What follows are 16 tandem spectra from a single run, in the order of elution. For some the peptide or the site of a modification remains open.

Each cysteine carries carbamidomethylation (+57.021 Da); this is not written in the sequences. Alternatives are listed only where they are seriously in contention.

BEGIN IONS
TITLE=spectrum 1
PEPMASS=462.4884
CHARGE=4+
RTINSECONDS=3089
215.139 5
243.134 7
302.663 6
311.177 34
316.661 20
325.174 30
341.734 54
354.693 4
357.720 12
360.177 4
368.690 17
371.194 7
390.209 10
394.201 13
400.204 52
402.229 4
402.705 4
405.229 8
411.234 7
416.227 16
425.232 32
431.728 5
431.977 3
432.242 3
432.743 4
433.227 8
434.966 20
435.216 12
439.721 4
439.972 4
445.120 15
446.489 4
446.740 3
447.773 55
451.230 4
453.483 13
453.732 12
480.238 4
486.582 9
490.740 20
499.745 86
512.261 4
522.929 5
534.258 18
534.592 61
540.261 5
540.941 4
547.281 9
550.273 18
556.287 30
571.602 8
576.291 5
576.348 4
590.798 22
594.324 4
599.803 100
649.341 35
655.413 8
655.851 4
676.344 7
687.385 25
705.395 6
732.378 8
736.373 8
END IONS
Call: NIHGGAVSLGHPIGM[Oxidation]SGAR
ID confidence: 90%
Mods: oxidation on M15
Bond coverage: 7 of 18
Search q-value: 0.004
From protein: Acetyl-CoA acetyltransferase, mitochondrial (Acat1, Q8QZT1)
Position in protein: 372-390
Fragment ions: 599.803 (y12++) | 499.745 (y10++) | 400.204 (y12+++) | 649.341 (b7) | 425.232 (b9++) | 325.174 (b7++) | 556.287 (y11++) | 590.798 (y12-H2O++) | 316.661 (b7-NH3++) | 490.740 (y10-H2O++) | 550.273 (b6) | 368.690 (b8++) | 416.227 (b9-H2O++) | 390.209 (y4) | 486.582 (b15+++) | 547.281 (y11-H2O++) | 736.373 (b8) | 433.227 (y13+++) | 371.194 (y11+++) | 676.344 (y14-NH3++) | 655.851 (b14++) | 446.489 (precursor-CH4SO++++) | 360.177 (b8-NH3++) | 402.705 (y8++) | 446.740 (precursor-CH4SO++++ isotope)

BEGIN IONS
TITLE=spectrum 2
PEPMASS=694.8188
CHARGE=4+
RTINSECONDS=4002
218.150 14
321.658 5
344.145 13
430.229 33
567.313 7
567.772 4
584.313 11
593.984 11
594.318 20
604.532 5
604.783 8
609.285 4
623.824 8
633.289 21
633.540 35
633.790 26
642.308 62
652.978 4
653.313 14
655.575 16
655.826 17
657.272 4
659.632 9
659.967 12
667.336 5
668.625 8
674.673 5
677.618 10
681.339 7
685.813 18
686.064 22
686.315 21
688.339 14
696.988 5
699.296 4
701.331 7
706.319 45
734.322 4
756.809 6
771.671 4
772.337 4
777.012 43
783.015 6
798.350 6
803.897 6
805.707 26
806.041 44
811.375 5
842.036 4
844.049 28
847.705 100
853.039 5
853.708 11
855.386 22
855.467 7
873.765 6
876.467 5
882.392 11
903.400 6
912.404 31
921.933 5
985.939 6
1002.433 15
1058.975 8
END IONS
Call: IDDPTDSKPEDW[Oxidation]DKPEHIPDPDAK
ID confidence: 25%
Lower-ranked matches: IDDPTDSKP[Oxidation]EDWDKPEHIPDPDAK (10%)
Positional isomers that this scan does not fully resolve.
Fragment ions under the best match: 642.308 (y6) | 430.229 (y4) | 1002.433 (b17-H2O++) | 218.150 (y2) | 344.145 (b3) | 853.708 (b22+++) | 1058.975 (b18-H2O++) | 623.824 (y11++) | 681.339 (y12++) | 756.809 (b13-H2O++) | 783.015 (b20+++) | 321.658 (y6++) | 657.272 (b6) | 699.296 (b12-H2O++)

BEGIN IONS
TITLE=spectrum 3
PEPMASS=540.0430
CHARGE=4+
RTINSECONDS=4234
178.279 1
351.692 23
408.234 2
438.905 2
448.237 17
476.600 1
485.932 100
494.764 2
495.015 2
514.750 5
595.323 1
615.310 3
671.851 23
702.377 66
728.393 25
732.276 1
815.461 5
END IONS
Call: LW[Trp->Kynurenin]RDGRGAAQNIIPASTGAAK
ID confidence: 35%
Fragment ions: 485.932 (b13+++) | 702.377 (y8) | 728.393 (b13++) | 351.692 (y8++) | 671.851 (b12++) | 448.237 (b12+++) | 815.461 (y9) | 615.310 (b11++) | 408.234 (y9++)

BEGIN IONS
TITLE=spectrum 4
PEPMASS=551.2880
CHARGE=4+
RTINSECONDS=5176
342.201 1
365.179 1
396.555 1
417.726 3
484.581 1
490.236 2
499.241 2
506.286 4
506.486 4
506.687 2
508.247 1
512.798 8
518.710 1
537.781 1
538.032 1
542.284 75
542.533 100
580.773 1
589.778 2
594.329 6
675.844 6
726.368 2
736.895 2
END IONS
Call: HIVLSGGSTM[Dioxidation]YPGLPSRLER
ID confidence: 40%
Fragment ions: 512.798 (y9++) | 675.844 (y11++) | 594.329 (y10++) | 417.726 (b9-H2O++) | 499.241 (b10-H2O++) | 726.368 (y12++) | 589.778 (b11++) | 484.581 (y12+++) | 396.555 (y10+++) | 580.773 (b11-H2O++) | 342.201 (y9+++) | 508.247 (b10++)

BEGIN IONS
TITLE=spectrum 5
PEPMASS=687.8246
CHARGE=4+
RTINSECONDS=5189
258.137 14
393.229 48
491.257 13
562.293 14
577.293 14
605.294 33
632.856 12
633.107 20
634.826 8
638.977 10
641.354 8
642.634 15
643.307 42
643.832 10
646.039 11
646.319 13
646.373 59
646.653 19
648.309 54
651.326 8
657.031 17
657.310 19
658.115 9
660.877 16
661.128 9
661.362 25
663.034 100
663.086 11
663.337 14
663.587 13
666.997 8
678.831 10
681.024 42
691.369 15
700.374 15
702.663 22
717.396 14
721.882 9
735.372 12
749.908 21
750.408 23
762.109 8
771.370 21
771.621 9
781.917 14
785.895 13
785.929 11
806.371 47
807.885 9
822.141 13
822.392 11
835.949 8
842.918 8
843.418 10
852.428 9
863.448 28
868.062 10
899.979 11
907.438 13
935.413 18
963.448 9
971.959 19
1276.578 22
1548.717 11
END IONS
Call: TKPIW[Dioxidation]TRNPDDITNEEYGEFYK
ID confidence: 35%
Fragment ions: 648.309 (b16+++) | 806.371 (y6) | 643.307 (y5) | 605.294 (b15+++) | 702.663 (b17+++) | 971.959 (b16++) | 935.413 (y7) | 907.438 (b15++) | 785.895 (b13++) | 735.372 (b12++) | 678.831 (b11++) | 868.062 (b21+++) | 843.418 (b14++ isotope) | 963.448 (b16-NH3++) | 842.918 (b14++)

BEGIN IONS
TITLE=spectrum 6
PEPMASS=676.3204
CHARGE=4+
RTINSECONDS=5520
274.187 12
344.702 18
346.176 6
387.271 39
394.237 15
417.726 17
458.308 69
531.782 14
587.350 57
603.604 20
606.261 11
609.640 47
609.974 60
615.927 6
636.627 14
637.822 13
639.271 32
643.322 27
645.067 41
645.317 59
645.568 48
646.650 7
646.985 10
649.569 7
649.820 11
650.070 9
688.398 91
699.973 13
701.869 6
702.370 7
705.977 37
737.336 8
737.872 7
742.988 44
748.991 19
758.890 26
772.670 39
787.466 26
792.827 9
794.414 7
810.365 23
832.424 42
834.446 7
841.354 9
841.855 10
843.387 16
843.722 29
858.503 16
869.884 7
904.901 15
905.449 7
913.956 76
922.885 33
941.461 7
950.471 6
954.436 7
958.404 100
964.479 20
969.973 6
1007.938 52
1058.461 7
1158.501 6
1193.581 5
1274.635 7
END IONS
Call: GYFEDRRP[Oxidation]SANCDPYAVTEAIVR
ID confidence: 30%
Fragment ions: 958.404 (b16++) | 688.398 (y6) | 458.308 (y4) | 587.350 (y5) | 1007.938 (b17++) | 772.670 (b20+++) | 387.271 (y3) | 705.977 (b18+++) | 922.885 (b15++) | 639.271 (b16+++) | 843.722 (b22+++ isotope) | 787.466 (y7) | 810.365 (b21+++) | 748.991 (b19+++) | 344.702 (y6++) | 858.503 (y8) | 843.387 (b22+++) | 394.237 (y7++) | 274.187 (y2) | 841.855 (b14++ isotope) | 792.827 (b13++) | 841.354 (b14++) | 1058.461 (b18++) | 1158.501 (b20++)

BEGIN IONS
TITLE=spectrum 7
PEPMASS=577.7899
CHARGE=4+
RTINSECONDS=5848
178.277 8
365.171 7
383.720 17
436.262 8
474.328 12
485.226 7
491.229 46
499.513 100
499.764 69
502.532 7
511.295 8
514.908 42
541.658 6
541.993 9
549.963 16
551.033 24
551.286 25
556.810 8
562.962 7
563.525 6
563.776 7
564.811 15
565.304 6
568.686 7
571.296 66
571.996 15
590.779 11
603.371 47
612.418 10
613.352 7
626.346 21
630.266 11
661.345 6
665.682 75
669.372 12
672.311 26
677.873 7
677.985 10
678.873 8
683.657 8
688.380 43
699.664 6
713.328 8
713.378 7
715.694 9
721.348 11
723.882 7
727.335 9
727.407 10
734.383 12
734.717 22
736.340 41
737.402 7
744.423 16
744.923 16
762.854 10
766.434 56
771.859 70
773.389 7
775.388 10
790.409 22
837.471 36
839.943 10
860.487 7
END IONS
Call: CRAP[Oxidation]EVSQHVYQAYETILK
ID confidence: 70%
Fragment ions: 771.859 (b13++) | 766.434 (y6) | 603.371 (y5) | 491.229 (b12+++) | 514.908 (b13+++) | 736.340 (b12++) | 837.471 (y7) | 672.311 (b11++) | 790.409 (y13++) | 383.720 (y6++) | 474.328 (y4) | 630.266 (b5) | 721.348 (b18+++) | 590.779 (b10++) | 839.943 (y14++) | 762.854 (b13-H2O++) | 727.335 (b12-H2O++) | 683.657 (b17+++) | 365.171 (b6++)

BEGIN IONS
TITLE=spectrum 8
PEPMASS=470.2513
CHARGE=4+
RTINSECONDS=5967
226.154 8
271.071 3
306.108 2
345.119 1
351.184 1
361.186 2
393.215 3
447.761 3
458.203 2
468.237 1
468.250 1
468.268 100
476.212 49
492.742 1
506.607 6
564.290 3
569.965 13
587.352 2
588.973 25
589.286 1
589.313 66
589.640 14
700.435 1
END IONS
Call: LGW[Trp->Kynurenin]DPKPGEGHLDALLR
ID confidence: 85%
Mods: oxidation to kynurenine on W3
Bond coverage: 8 of 16
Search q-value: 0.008
From protein: Puromycin-sensitive aminopeptidase (Npepps, Q11011)
Position in protein: 691-707
Fragment ions: 468.268 (y13+++) | 589.313 (y11++) | 476.212 (b4) | 588.973 (y16+++) | 569.965 (y15+++) | 226.154 (internal-PK) | 506.607 (y14+++) | 393.215 (y11+++) | 447.761 (y8++) | 306.108 (internal-W[Trp->Kynurenin]D) | 587.352 (y5) | 458.203 (b4-H2O) | 361.186 (b3) | 492.742 (b9++) | 700.435 (y6) | 351.184 (b6++)

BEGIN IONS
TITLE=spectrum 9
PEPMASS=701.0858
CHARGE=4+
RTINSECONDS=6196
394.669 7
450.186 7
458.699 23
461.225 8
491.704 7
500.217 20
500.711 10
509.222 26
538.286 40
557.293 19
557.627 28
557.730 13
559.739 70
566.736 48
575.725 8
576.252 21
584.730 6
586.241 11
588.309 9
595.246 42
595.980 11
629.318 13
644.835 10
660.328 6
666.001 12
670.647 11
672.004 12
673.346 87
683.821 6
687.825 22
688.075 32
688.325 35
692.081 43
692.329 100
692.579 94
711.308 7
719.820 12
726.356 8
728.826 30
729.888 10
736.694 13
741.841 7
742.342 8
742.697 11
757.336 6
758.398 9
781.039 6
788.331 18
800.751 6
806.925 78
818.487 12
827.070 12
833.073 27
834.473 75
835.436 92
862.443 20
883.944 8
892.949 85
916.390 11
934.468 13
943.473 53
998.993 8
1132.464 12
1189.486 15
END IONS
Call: NW[Trp->Kynurenin]RDPDQTDGPGLGYLSSHIANVER
ID confidence: 85%
Mods: oxidation to kynurenine on W2
Bond coverage: 13 of 24
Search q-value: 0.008
From protein: Gelsolin (Gsn, P13020)
Position in protein: 393-417
Fragment ions: 835.436 (y16++) | 673.346 (y12++) | 892.949 (y17++) | 806.925 (y15++) | 943.473 (y18++) | 566.736 (b9++) | 595.246 (b10++) | 538.286 (y15+++) | 728.826 (b13++) | 557.627 (y16+++ isotope) | 833.073 (y23+++) | 509.222 (b8++) | 458.699 (b7++) | 576.252 (b4) | 500.217 (b8-H2O++) | 557.293 (y16+++) | 788.331 (b6) | 1189.486 (b10) | 557.730 (b9-H2O++) | 934.468 (y18-H2O++) | 629.318 (y18+++) | 672.004 (y19+++) | 719.820 (b13-H2O++) | 1132.464 (b9) | 916.390 (b7) | 586.241 (b10-H2O++) | 742.697 (y21+++) | 729.888 (y13++) | 644.835 (y11++) | 500.711 (b8-NH3++) | 758.398 (y14++) | 588.309 (y5) | 883.944 (y17-H2O++) | 998.993 (y19-NH3++) | 461.225 (b3) | 450.186 (b7-NH3++) | 394.669 (b6++) | 781.039 (y22+++) | 757.336 (b14++)

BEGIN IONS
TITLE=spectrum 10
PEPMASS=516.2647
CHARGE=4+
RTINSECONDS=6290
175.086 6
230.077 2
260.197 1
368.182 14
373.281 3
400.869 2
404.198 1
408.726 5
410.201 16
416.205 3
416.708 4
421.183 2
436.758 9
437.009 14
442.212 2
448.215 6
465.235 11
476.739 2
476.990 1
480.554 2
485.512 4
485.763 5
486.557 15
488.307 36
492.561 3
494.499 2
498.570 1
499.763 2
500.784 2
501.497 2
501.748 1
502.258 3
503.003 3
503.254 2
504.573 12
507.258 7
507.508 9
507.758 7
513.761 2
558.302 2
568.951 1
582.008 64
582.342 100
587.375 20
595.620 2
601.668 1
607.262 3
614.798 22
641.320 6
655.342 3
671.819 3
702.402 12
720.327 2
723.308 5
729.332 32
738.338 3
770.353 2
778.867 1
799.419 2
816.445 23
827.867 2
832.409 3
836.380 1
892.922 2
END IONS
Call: ETAHWKPPPW[Oxidation]NDVDILK
ID confidence: 20%
Lower-ranked matches: ETAHWKPP[Oxidation]PWNDVDILK (5%); ETAHWKPPP[Oxidation]WNDVDILK (5%)
Positional isomers that this scan does not fully resolve.
Fragment ions under the best match: 488.307 (y4) | 729.332 (b12-H2O++) | 816.445 (y7) | 614.798 (b10-H2O++) | 587.375 (y5) | 368.182 (b6-H2O++) | 702.402 (y6) | 465.235 (b8-H2O++) | 723.308 (internal-PPPW[Oxidation]ND) | 408.726 (y7++) | 416.708 (b7-H2O++) | 738.338 (b12++) | 607.262 (b5-H2O) | 832.409 (b7-H2O) | 492.561 (b12+++) | 671.819 (b11-H2O++) | 373.281 (y3) | 655.342 (y11++) | 416.205 (b10+++) | 513.761 (b9-H2O++) | 799.419 (y7-NH3) | 892.922 (b15-H2O++) | 421.183 (b4-H2O) | 260.197 (y2) | 836.380 (b14-H2O++) | 778.867 (b13-H2O++)

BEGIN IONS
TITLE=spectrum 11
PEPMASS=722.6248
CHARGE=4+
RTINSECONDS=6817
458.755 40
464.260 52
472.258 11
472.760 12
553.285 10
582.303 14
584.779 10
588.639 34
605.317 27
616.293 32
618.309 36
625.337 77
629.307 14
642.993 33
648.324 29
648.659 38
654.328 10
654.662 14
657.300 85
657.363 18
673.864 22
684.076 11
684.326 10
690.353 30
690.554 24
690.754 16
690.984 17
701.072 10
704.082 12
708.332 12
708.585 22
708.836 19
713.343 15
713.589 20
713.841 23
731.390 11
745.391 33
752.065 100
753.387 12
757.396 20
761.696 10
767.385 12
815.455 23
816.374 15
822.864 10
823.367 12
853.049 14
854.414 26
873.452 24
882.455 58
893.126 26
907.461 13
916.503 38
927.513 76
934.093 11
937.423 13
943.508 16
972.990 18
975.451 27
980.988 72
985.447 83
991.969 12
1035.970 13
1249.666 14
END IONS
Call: no reliable match

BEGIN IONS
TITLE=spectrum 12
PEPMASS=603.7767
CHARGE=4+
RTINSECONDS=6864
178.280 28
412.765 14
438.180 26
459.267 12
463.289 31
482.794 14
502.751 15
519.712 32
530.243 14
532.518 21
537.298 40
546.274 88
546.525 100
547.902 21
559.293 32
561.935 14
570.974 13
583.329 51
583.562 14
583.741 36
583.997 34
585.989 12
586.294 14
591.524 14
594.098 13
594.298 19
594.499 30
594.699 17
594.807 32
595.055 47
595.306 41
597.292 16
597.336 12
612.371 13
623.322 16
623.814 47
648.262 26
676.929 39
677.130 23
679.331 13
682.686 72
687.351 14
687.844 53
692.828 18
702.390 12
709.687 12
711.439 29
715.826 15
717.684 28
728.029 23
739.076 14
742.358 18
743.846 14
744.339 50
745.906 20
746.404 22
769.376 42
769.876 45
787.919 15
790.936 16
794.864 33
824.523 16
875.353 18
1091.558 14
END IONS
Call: VAHMEFCYQELCQ[Deamidated]LAAERR
ID confidence: 70%
Fragment ions: 687.844 (y11++) | 623.814 (y10++) | 769.876 (y12++ isotope) | 769.376 (y12++) | 583.741 (b9++) | 519.712 (b8++) | 559.293 (y9++) | 648.262 (b10++) | 438.180 (b7++) | 875.353 (b7) | 502.751 (y8++) | 679.331 (y11-NH3++)

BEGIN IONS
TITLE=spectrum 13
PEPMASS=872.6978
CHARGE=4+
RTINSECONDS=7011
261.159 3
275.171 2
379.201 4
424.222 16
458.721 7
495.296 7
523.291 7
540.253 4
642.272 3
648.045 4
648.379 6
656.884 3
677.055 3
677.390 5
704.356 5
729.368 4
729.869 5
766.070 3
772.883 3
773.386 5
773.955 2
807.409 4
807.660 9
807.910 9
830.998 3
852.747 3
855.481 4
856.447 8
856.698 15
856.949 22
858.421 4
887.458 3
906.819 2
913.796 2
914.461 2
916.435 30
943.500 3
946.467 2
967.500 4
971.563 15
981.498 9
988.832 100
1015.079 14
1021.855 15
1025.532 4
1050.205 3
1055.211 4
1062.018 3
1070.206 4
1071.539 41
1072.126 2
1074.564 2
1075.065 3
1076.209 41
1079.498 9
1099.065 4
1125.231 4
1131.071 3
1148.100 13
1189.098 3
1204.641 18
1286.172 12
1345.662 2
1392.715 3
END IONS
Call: LFYVPQRPYM[Oxidation]TLGTLRDQVIYPDGKEDQK at M+1
ID confidence: 75%
Lower-ranked matches: LFYVP[Oxidation]QRPYMTLGTLRDQVIYPDGKEDQK at M+1 (5%); LFYVPQRP[Oxidation]YMTLGTLRDQVIYPDGKEDQK at M+1 (5%)
Positional isomers that this scan does not fully resolve.
From protein: ATP-binding cassette sub-family D member 3 (Abcd3, P55096)
Position in protein: 505-533
Fragment ions under the best match: 988.832 (y25+++) | 1071.539 (b27+++) | 1076.209 (y27+++) | 916.435 (y8) | 856.949 (precursor-CH4SO++++ 2nd isotope) | 1204.641 (b20++) | 424.222 (b3) | 1021.855 (y26+++) | 856.698 (precursor-CH4SO++++ isotope) | 1148.100 (b19++) | 1286.172 (b21++) | 807.910 (y27++++ 2nd isotope) | 1079.498 (y9) | 807.660 (y27++++ isotope) | 981.498 (y17++) | 856.447 (precursor-CH4SO++++) | 523.291 (b4) | 458.721 (y8++) | 495.296 (a4) | 704.356 (y6) | 540.253 (y9++) | 1025.532 (b17-H2O++) | 807.409 (y27++++) | 1125.231 (y28+++) | 261.159 (b2) | 642.272 (internal-PDGKED) | 913.796 (y23+++) | 275.171 (y2)

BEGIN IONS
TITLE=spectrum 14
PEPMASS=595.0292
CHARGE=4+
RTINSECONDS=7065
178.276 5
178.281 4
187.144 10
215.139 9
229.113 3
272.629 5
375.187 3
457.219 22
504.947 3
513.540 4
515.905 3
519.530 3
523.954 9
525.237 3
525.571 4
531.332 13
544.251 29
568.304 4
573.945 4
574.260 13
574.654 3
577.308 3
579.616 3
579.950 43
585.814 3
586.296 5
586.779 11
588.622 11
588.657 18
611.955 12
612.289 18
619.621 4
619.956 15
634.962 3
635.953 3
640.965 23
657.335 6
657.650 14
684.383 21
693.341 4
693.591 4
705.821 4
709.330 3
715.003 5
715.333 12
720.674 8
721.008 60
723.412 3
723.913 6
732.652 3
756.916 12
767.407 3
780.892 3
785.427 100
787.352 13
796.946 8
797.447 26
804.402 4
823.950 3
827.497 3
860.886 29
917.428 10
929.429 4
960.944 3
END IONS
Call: NIQDNRVHCCLYFISPFGH
ID confidence: 85%
Mods: only the fixed ones
Bond coverage: 5 of 18
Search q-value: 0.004
Fragment ions: 860.886 (b13++) | 544.251 (y5) | 640.965 (b15+++) | 457.219 (y4) | 612.289 (b14+++ isotope) | 787.352 (b12++) | 574.260 (b13+++) | 611.955 (b14+++) | 917.428 (b14++) | 657.335 (y6) | 272.629 (y5++) | 705.821 (b11++) | 525.571 (b12+++ isotope) | 804.402 (y7) | 960.944 (b15++) | 525.237 (b12+++) | 229.113 (y4++)

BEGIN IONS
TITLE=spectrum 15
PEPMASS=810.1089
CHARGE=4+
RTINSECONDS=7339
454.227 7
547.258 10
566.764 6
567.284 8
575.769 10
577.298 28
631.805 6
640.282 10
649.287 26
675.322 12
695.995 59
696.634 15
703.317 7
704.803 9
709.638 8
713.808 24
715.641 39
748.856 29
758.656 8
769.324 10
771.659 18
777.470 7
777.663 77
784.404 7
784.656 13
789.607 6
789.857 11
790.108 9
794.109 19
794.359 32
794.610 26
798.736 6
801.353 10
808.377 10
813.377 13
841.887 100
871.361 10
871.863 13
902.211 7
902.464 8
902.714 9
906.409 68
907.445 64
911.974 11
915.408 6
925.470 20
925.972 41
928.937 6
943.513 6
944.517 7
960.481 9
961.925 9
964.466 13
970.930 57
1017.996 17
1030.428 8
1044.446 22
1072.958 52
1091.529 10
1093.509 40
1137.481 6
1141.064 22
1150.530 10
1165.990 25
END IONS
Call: AFVHW[Trp->Kynurenin]YVGEGM[Oxidation]EEGEFSEAREDMAALEK
ID confidence: 80%
Fragment ions: 841.887 (y15++) | 777.663 (y21+++) | 907.445 (b7) | 970.930 (y17++) | 1072.958 (y19++) | 1093.509 (b9) | 715.641 (y19+++) | 794.359 (precursor-CH4SO++++ isotope) | 748.856 (y13++) | 794.610 (precursor-CH4SO++++ 2nd isotope) | 649.287 (b11++) | 1165.990 (y21++) | 713.808 (b12++) | 1044.446 (y18++) | 794.109 (precursor-CH4SO++++) | 696.634 (y18+++) | 871.863 (b15++ isotope) | 813.377 (y14++) | 964.466 (b8) | 675.322 (y12++) | 769.324 (b13-H2O++) | 547.258 (b9++) | 871.361 (b15++) | 808.377 (b6) | 1150.530 (b10) | 640.282 (b11-H2O++) | 575.769 (b10++) | 961.925 (y17-H2O++) | 704.803 (b12-H2O++) | 567.284 (y10++) | 758.656 (y20+++) | 454.227 (b7++) | 566.764 (b10-H2O++) | 1137.481 (y20++) | 631.805 (y11++)

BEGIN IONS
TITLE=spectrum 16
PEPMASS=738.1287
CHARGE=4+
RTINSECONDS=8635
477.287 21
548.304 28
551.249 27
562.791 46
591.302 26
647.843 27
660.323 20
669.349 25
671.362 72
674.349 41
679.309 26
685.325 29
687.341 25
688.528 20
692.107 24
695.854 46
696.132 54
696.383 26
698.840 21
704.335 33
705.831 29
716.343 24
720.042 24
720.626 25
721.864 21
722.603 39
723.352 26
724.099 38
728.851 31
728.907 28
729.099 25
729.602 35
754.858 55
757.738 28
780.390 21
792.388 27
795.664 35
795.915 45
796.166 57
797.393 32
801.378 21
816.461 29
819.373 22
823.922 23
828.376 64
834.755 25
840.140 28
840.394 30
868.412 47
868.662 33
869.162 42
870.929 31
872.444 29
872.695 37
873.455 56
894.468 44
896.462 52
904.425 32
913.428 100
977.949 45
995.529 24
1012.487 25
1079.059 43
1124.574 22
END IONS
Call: no reliable match

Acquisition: The biological source of the sample is Mus musculus. Experimental condition: material: hippocampal synaptosomes; treatment: DSSO cross-linking. Proteins were subjected to digestion with trypsin. The instrument in this experiment was LTQ Orbitrap; ions were fragmented by CID.